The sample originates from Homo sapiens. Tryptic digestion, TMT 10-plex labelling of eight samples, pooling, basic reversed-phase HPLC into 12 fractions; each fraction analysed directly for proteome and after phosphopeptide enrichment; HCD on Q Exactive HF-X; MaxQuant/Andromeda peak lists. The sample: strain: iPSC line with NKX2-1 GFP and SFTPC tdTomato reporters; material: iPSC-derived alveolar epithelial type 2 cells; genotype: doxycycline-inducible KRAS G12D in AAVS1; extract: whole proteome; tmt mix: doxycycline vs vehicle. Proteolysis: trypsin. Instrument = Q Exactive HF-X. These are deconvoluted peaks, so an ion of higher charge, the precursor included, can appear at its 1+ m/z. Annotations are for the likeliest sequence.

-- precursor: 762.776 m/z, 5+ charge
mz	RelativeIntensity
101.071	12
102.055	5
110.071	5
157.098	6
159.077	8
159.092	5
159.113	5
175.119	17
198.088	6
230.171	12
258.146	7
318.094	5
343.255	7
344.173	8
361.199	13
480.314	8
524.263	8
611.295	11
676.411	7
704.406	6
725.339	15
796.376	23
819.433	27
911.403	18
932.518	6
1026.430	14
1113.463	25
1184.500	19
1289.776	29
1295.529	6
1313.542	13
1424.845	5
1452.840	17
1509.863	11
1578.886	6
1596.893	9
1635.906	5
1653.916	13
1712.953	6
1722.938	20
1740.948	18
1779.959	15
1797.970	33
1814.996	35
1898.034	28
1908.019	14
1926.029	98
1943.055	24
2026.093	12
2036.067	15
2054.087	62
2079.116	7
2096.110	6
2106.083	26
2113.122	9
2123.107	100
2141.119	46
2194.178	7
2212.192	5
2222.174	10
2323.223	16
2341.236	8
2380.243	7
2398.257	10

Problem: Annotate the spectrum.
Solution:
175.119: y1
361.199: y2
524.263: y3
611.295: y4
725.339: y5
796.376: y6
911.403: y7
1026.430: y8
1113.463: y9
1184.500: y10
1313.542: y11
343.255: b1
480.314: b2
704.406: b4
819.433: b5
932.518: b6
1289.776: b7
1452.840: b8
1509.863: b9
1596.893: b10
1653.916: b11
1740.948: b12
1797.970: b13
1926.029: b14
2054.087: b15
2141.119: b16
2341.236: b18
2398.257: b19
344.173: y2-NH3
1295.529: y11-H2O
1578.886: b10-H2O
1635.906: b11-H2O
1722.938: b12-H2O
1779.959: b13-H2O
1908.019: b14-H2O
2036.067: b15-H2O
2123.107: b16-H2O
2222.174: b17-H2O
2323.223: b18-H2O
2380.243: b19-H2O
676.411: a4
1424.845: a8
1712.953: a12
1898.034: a14
2026.093: a15
2113.122: a16
157.098: GV internal
159.077: TG internal
258.146: VTG internal
318.094: SDD internal
101.071: Imm-Q
102.055: Imm-E
110.071: Imm-H
159.092: Imm-W
230.171: tag ion

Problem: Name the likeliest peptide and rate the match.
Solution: (tmt)-LHSHDIK(tmt)YGSGSGQQSVTGVEASDDANSYWR
ID confidence: 0.99

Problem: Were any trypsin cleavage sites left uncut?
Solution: Cleavage did not occur after K7; the total is 1.

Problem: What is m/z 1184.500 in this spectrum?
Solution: m/z: 1184.500 | Ion: y10 | Description: the last 10 residues (ASDDANSYWR), charge 1+

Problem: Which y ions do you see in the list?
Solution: y1, y2, y3, y4, y5, y6, y7, y8, y9, y10 and y11.

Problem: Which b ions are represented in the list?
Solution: b1, b2, b4, b5, b6, b7, b8, b9, b10, b11, b12, b13, b14, b15, b16, b18 and b19.